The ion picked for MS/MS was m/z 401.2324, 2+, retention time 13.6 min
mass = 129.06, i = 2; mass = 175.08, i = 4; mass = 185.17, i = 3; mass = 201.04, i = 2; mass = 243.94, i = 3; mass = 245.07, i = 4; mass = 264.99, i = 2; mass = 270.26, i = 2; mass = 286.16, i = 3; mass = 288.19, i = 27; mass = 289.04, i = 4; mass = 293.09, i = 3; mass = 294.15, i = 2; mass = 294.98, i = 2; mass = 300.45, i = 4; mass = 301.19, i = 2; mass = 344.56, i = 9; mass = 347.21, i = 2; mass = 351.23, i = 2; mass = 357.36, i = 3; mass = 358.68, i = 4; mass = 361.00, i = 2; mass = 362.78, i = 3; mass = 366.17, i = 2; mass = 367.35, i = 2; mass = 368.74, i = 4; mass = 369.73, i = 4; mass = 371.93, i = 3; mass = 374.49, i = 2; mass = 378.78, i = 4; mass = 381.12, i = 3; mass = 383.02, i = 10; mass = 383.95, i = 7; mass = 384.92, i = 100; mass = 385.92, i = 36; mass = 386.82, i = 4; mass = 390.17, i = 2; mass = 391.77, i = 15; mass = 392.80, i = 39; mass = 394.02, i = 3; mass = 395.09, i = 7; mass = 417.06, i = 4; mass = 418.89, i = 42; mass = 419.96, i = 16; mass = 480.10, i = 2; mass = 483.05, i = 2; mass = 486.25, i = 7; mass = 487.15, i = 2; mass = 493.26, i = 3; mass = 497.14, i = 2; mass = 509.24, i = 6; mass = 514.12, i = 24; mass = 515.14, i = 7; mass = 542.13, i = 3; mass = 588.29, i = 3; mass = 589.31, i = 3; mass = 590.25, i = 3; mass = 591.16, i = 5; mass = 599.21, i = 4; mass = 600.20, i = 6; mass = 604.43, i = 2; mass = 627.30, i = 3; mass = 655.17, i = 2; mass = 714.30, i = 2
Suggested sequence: KAGQELR
Assignment confidence: very weak
Close rivals: SLSPELR (very weak); SISPEIR (very weak)
Neutral mass: 800.450 Da
Labelled peaks (best match):
mz,ion
175.08,y1
288.19,y2
417.06,y3
384.92,b4
514.12,b5
627.30,b6
497.14,b5-NH3
391.77,precursor-H2O²⁺
385.92,b4+i
515.14,b5+i

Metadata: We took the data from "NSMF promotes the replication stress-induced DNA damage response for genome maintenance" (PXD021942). The origin of the sample is Homo sapiens. Conditions of this sample: strain: HEK293T; material: cell lysate; extract: FLAG-M2 immunoprecipitation, in-gel digest. The proteins underwent trypsin digestion. Acquisition details: instrument Orbitrap Fusion Lumos, fragmentation CID. Fragment masses are of low resolution, good to about 0.5 m/z.